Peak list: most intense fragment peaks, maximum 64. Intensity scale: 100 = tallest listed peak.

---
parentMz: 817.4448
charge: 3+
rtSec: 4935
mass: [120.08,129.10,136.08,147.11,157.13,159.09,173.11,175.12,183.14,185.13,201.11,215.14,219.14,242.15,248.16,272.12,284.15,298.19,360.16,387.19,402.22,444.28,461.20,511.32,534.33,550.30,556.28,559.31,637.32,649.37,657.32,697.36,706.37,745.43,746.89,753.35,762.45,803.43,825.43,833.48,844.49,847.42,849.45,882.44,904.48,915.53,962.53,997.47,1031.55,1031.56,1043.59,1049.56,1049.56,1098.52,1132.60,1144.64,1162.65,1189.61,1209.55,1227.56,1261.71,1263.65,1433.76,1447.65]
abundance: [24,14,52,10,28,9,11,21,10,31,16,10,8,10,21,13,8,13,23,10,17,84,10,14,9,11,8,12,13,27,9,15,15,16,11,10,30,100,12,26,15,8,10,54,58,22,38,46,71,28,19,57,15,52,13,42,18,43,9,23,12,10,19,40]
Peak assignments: y1 = 147.11, y2 = 248.16, y4 = 444.28, y5 = 559.31, y6 = 706.37, y7 = 803.43, y7++ = 402.22, y8 = 904.48, y10 = 1132.60, y11 = 1189.61, b2 = 185.13, b5 = 534.33, b6 = 649.37, b7 = 762.45, b8 = 833.48, b9 = 962.53, b10 = 1049.56, b11 = 1162.65, b12 = 1261.71, b14 = 1433.76, y1-H2O = 129.10, b10-H2O = 1031.55, b11-H2O = 1144.64, int(IT) = 215.14, int(VGD) = 272.12, int(PFD) = 360.16, int(GDIT) = 387.19, int(TPFD) = 461.20, int(PFDPV) = 556.28, int(PFDPVT) = 657.32, imm F = 120.08
Call: IALVHDIAESLVGDITPFDPVTK (confidence 0.99)
Formula: C112H180N26O35
Precursor mass error: +0.9 ppm
Explained intensity: 55%
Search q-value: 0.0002
Residues whose order the peaks leave open: I1-A2, L3-H5, P20-V21

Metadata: Digest: trypsin.